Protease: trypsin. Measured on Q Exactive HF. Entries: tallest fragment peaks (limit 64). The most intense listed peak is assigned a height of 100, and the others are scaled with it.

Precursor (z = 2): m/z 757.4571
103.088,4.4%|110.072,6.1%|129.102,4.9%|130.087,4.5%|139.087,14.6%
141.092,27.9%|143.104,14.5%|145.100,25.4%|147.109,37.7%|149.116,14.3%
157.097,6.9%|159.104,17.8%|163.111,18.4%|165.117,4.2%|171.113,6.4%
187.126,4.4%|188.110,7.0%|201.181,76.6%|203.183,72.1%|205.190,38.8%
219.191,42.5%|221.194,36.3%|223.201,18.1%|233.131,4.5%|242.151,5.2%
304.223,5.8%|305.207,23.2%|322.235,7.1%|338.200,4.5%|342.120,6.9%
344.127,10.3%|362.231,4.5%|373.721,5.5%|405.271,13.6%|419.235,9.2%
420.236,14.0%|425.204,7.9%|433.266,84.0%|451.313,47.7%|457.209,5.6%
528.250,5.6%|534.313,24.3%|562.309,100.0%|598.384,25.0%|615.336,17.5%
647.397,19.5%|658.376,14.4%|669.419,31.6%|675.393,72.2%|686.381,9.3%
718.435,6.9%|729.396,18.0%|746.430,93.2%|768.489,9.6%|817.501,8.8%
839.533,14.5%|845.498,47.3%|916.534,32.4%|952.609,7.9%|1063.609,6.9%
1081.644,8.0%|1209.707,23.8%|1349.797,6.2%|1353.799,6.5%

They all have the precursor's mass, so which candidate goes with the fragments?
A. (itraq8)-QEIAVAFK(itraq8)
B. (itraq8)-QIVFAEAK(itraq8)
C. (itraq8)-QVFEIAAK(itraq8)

Candidate A. Compare the matched b and y ions: 14 for A, 4 for B and 4 for C.

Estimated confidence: 0.99
Labelled peaks: 451.31 -> y1, 598.38 -> y2, 669.42 -> y3, 768.49 -> y4, 839.53 -> y5, 952.61 -> y6, 1081.64 -> y7, 433.27 -> b1, 562.31 -> b2, 675.39 -> b3, 746.43 -> b4, 845.50 -> b5, 916.53 -> b6, 1063.61 -> b7, 658.38 -> b3-NH3, 729.40 -> b4-NH3, 405.27 -> a1, 534.31 -> a2, 647.40 -> a3, 718.44 -> a4, 817.50 -> a5, 171.11 -> int(AV)